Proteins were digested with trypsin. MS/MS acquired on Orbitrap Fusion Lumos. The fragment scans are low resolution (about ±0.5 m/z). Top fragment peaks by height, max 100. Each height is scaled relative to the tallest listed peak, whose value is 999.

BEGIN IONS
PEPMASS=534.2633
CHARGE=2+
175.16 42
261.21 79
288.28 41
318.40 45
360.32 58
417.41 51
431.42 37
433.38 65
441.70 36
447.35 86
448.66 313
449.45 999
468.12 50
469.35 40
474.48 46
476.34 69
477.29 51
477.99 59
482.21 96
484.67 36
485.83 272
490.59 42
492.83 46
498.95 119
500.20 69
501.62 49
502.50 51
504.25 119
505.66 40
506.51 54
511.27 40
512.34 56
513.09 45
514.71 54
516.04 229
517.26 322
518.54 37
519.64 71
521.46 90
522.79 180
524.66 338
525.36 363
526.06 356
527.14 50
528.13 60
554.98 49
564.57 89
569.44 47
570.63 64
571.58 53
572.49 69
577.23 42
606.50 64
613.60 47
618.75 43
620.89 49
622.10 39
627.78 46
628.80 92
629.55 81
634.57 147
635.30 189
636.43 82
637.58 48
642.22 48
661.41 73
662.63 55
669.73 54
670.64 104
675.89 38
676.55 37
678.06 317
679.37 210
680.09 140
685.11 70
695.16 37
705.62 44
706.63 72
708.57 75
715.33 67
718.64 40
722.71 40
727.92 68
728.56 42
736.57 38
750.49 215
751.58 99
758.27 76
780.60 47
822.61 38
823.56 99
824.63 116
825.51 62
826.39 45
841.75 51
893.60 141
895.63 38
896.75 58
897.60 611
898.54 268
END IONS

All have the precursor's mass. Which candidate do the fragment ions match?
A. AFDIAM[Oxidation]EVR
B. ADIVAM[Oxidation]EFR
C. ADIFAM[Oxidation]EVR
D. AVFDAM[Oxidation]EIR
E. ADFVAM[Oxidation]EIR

It's D: AVFDAM[Oxidation]EIR. Matched b and y ions stand at 6 for A, 5 for B, 7 for C, 14 for D and 12 for E.

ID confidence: high
Matched peaks: y1 175.16 | y2 288.28 | y3 417.41 | y4 564.57 | y5 635.30 | y6 750.49 | y7 897.60 | y7++ 449.45 | y8++ 498.95 | b4 433.38 | b5 504.25 | b8 893.60 | precursor-H2O++ 525.36 | y5 M+1 636.43 | y6 M+1 751.58 | y7 M+1 898.54